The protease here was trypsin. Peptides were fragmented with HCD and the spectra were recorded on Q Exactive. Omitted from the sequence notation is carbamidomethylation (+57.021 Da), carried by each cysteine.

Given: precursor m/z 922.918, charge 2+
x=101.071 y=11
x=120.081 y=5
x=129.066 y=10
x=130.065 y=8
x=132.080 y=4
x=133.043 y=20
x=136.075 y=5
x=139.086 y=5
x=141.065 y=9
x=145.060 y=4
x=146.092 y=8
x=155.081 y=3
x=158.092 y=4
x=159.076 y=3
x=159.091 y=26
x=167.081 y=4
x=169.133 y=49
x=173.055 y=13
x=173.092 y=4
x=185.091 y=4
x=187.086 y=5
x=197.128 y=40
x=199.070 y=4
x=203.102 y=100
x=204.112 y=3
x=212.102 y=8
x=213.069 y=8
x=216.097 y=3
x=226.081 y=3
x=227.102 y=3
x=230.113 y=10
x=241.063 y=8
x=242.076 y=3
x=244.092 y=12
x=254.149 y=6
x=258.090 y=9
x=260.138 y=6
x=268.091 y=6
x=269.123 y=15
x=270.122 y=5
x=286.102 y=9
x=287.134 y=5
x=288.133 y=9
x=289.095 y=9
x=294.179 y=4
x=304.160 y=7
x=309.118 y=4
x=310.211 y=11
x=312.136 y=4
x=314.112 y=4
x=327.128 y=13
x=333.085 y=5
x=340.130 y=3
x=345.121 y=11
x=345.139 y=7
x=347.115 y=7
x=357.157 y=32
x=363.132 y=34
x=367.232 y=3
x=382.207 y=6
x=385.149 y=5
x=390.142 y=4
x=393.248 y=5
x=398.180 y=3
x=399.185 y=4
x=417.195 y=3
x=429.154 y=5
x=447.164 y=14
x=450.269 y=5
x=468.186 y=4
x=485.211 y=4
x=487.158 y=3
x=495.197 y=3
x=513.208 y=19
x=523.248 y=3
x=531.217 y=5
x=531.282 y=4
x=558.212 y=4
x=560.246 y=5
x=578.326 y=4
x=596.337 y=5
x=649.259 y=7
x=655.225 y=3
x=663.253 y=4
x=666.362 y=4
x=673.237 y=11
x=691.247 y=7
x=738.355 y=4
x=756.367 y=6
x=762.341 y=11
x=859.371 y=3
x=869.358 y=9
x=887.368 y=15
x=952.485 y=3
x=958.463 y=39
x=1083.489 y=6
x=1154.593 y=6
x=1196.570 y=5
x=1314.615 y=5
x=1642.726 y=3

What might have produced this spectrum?
DGATWCPVPVIGTQCPS (very high, 99%)

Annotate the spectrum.
ion	m/z
Imm-Q	101.071
int(GA)	129.066
Imm-C(cam)	133.043
int(GT-H2O)	141.065
a2	145.060
int(AT-H2O)	155.081
int(GT)	159.076
Imm-W	159.091
int(PV-CO)	169.133
b2	173.055
int(AT)	173.092
y2-H2O	185.091
int(PV)	197.128
y2	203.102
int(TQ-H2O)	212.102
a3	216.097
b3-H2O	226.081
int(TQ)	230.113
b3	244.092
int(CP)	258.090
int(TW-CO)	260.138
int(GTQ-H2O)	269.123
int(TW-H2O)	270.122
int(GTQ)	287.134
int(TW)	288.133
int(QC)	289.095
int(PVP)	294.179
int(PVI)	310.211
b4-H2O	327.128
y3-H2O	345.121
b4	345.139
int(WC)	347.115
int(CPV)	357.157
y3	363.132
int(PVIG)	367.232
int(TQC)	390.142
int(PVPV)	393.248
int(GTQC)	447.164
b5-H2O	513.208
b5	531.217
int(PVIGTQ)	596.337
y6	649.259
a6	663.253
b6-H2O	673.237
b6	691.247
y7	762.341
a8	859.371
b8-H2O	869.358
b8	887.368
y9	958.463
b10	1083.489
y11	1154.593
b11	1196.570
y12	1314.615
b15	1642.726

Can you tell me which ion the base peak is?
The signal at m/z 203.102 corresponds to y2, namely the last 2 residues (PS), charge 1+.

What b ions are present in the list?
b2, b3, b4, b5, b6, b8, b10, b11 and b15.

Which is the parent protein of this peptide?
BMA-SUP-1 (bma-sup-1, A0A0K0K045), residues 33 to 49.

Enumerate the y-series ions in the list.
y2, y3, y6, y7, y9, y11 and y12.